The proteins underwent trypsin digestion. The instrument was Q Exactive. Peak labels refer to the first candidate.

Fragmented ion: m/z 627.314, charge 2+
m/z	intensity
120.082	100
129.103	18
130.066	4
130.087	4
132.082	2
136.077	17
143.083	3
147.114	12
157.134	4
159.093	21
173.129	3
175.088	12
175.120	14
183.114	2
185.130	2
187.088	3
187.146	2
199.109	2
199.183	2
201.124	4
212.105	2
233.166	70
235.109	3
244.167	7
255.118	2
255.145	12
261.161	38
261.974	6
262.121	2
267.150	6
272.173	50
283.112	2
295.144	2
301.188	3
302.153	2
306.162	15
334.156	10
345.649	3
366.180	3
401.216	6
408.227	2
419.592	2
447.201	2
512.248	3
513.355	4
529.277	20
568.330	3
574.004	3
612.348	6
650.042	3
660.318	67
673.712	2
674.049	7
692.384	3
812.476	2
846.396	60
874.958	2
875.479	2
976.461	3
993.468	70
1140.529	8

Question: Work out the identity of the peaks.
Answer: 175.120 (y1 +R), 272.173 (y2 +P), 401.216 (y3 +E), 529.277 (y4 +Q), 660.318 (y5 +M), 846.396 (y6 +W), 993.468 (y7 +F), 1140.529 (y8 +F), 261.161 (b2 +LF), 408.227 (b3 +F), 255.145 (y2-NH3), 512.248 (y4-NH3), 233.166 (a2), 267.150 (internal FF-CO), 295.144 (internal FF), 306.162 (internal FW-CO), 334.156 (internal FW), 120.082 (imm. F), 159.093 (imm. W)

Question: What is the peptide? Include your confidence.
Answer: LFFWMQEPR (prob. 99%)

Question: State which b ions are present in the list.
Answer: b2 and b3.